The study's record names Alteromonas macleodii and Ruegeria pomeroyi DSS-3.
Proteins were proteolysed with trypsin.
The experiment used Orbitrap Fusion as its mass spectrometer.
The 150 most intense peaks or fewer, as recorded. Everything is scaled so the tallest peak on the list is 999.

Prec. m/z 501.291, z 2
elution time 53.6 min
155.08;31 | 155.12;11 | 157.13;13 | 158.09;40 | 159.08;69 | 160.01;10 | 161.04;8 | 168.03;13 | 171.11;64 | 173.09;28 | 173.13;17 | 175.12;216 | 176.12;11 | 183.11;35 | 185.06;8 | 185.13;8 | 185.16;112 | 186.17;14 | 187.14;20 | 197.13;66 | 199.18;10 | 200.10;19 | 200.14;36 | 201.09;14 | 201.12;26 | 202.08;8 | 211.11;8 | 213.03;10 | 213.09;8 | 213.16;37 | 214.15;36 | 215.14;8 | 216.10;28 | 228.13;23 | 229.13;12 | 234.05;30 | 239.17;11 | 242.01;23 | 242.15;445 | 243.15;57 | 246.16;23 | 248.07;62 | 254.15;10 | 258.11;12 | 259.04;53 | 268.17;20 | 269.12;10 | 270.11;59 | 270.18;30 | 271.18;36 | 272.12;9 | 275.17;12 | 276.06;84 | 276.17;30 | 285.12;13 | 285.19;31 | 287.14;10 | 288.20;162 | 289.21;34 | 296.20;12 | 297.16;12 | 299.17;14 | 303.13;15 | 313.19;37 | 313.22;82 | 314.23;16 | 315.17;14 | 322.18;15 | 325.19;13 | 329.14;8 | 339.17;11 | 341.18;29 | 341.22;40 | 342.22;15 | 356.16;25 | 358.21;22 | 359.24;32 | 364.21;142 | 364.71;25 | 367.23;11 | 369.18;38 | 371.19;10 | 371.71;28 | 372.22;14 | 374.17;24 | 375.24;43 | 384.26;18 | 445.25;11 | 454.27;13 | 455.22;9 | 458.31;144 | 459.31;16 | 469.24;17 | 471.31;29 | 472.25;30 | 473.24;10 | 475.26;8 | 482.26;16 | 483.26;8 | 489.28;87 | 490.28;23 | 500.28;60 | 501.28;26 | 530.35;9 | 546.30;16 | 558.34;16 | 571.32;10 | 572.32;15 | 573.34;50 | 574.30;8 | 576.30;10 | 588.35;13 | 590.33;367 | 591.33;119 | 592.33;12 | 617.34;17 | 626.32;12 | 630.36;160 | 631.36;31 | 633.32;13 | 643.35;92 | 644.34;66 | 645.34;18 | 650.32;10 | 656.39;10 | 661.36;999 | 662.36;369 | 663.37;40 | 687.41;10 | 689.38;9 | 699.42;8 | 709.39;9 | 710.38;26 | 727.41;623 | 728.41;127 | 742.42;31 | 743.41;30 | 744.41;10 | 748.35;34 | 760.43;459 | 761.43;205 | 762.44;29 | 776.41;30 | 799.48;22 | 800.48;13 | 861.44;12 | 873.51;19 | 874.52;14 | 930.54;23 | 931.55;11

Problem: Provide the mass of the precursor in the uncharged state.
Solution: 1000.567 Da, from (m/z − 1.00728) × 2.

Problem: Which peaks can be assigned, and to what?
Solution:
- y1 +R, 175.12
- y2 +I, 288.20
- y3 +S, 375.24
- y4 +N, 489.28
- y5 +T, 590.33
- y6 +A, 661.36
- y7 +V, 760.43
- y8 +L, 873.51
- y9 +G, 930.54
- b3 +AGL, 242.15
- b4 +V, 341.22
- y1-NH3, 158.09
- y2-NH3, 271.18
- y3-NH3, 358.21
- y4-NH3, 472.25
- y5-H2O, 572.32
- y6-H2O, 643.35
- y6-H2O++, 322.18
- y7-H2O, 742.42
- y7-H2O++, 371.71
- a3, 214.15
- a4, 313.22
- internal-AT-H2O, 155.08
- internal-GL, 171.11
- internal-AT, 173.09
- internal-SI-CO, 173.13
- internal-SI-H2O, 183.11
- internal-LV-CO, 185.16
- internal-SI, 201.12
- internal-NS, 202.08
- internal-LV, 213.16
- internal-TN, 216.10
- internal-ATN-H2O, 269.12
- internal-GLV, 270.18
- internal-TNS-H2O, 285.12
- internal-ATN, 287.14
- internal-NSI-H2O, 297.16
- internal-TNS, 303.13
- internal-NSI, 315.17
- internal-ATNS, 374.17
- y1 13C, 176.12
- internal-LV-CO 13C, 186.17
- b3 13C, 243.15
- y2 13C, 289.21
- a4 13C, 314.23
- b4 13C, 342.22
- y7-H2O++ 13C, 372.22
- y4 13C, 490.28
- y5 13C, 591.33
- y5 13C2, 592.33
- y6 13C, 662.36
- y6 13C2, 663.37
- y7 13C, 761.43
- y7 13C2, 762.44
- y8 13C, 874.52
- y9 13C, 931.55

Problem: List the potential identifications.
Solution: AGLVATNSIR, probability 99%
Likely co-fragmented peptide: DC[Carbamidomethyl]PGDVLAR (2+), giving y2 246.16, b2 276.06, y3 359.24, y4 458.31, y5 573.34, y6 630.36, y7 727.41